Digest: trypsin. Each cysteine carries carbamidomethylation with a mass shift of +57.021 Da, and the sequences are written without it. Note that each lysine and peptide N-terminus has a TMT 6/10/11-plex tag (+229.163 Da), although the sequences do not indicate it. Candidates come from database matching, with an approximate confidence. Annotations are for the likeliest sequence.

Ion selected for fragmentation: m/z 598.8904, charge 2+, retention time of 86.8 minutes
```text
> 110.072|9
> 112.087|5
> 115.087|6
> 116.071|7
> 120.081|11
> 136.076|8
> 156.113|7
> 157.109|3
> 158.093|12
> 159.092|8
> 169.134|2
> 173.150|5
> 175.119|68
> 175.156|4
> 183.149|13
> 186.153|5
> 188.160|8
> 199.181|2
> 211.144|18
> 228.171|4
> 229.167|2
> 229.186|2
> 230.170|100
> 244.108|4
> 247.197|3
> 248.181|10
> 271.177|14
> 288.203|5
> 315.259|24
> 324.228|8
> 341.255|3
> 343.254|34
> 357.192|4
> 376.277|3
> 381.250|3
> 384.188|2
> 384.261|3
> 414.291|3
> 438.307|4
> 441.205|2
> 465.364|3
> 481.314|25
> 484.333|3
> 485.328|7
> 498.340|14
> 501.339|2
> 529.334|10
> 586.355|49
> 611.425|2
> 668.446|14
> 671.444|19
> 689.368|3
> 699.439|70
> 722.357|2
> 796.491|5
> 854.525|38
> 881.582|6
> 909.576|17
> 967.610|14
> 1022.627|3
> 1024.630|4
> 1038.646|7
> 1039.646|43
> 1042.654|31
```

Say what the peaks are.
112.087: R-NH3 immonium
157.109: y1-H2O
158.093: y1-NH3
159.092: W immonium
175.119: y1
183.149: internal LP-CO
211.144: internal LP
230.170: cleaved tag
244.108: internal WG
271.177: y2-NH3
288.203: y2
315.259: a1
324.228: internal LPL
343.254: b1
357.192: internal WGL
381.250: internal GLPL
384.261: y3-NH3
481.314: y4-NH3
498.340: y4
501.339: a2
529.334: b2
586.355: b3
611.425: y5
668.446: y6
671.444: a4
699.439: b4
796.491: b5
854.525: y7
881.582: a6
909.576: b6

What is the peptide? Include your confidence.
LWGLPLLR
Assignment confidence: 99%

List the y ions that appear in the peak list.
y1, y2, y4, y5, y6 and y7.